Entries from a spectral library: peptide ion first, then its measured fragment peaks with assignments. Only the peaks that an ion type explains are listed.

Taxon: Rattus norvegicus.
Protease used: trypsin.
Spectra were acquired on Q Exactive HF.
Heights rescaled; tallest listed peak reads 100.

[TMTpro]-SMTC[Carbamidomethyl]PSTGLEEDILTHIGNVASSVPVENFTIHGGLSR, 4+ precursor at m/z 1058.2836
3161.625 3 = y30; 2804.379 10 = b24; 2786.368 18 = b24-H2O; 2776.379 6 = a24; 2705.310 10 = b23
2687.299 27 = b23-H2O; 2677.312 4 = a23; 2618.258 5 = b22; 2600.262 6 = b22-H2O; 2531.244 11 = b21
2505.319 2 = y24; 2392.237 4 = y23; 2361.139 23 = b19; 2291.185 4 = y22; 2247.095 7 = b18
2190.076 10 = b17; 2076.991 7 = b16; 2058.981 6 = b16-H2O; 2048.996 3 = a16; 1770.917 3 = y17
1725.799 4 = b13; 1699.875 4 = y16; 1525.814 4 = y14; 1426.745 100 = y13; 1409.722 11 = y13-NH3
1368.645 4 = b10; 1329.690 8 = y12; 1239.605 8 = b9; 1230.619 28 = y11; 1213.603 3 = y11-NH3
1126.520 10 = b8; 1108.508 12 = b8-H2O; 1101.581 16 = y10; 1069.498 7 = b7; 1051.488 5 = b7-H2O
987.538 10 = y9; 968.451 9 = b6; 840.469 16 = y8; 784.365 38 = b4; 766.353 4 = b4-H2O
756.372 3 = a4; 739.421 9 = y7; 626.337 21 = y6; 624.335 10 = b3; 606.324 3 = b3-H2O
523.288 4 = b2; 489.278 11 = y5; 392.247 3 = b1; 326.171 4 = internal-PVE; 197.128 5 = internal-VP
175.119 3 = y1; 169.134 7 = internal-VP-CO; 110.071 10 = imm H
Conf.: firm, 99%